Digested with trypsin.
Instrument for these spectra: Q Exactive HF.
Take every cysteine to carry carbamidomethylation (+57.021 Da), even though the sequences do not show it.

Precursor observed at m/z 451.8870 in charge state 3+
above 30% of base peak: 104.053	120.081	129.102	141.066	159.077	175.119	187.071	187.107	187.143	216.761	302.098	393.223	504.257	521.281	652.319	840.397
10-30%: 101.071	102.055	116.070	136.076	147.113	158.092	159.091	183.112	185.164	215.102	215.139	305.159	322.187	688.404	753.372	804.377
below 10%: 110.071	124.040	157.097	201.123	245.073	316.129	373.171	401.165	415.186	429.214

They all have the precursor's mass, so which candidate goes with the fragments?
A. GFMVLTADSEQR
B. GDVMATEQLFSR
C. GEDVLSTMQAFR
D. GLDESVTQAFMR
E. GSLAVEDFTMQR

(C)

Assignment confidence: 99%
Fragment annotation:
immonium Q: 101.071
immonium E: 102.055
immonium M: 104.053
immonium F: 120.081
y1-NH3: 158.092
a2: 159.077
y1: 175.119
internal LS-H2O: 183.112
b2: 187.071
internal DV-CO: 187.107
internal LS: 201.123
internal DV: 215.102
b3: 302.098
y2-NH3: 305.159
y2: 322.187
a4: 373.171
y3: 393.223
b4: 401.165
y4-NH3: 504.257
y4: 521.281
y5: 652.319
y6: 753.372
y7: 840.397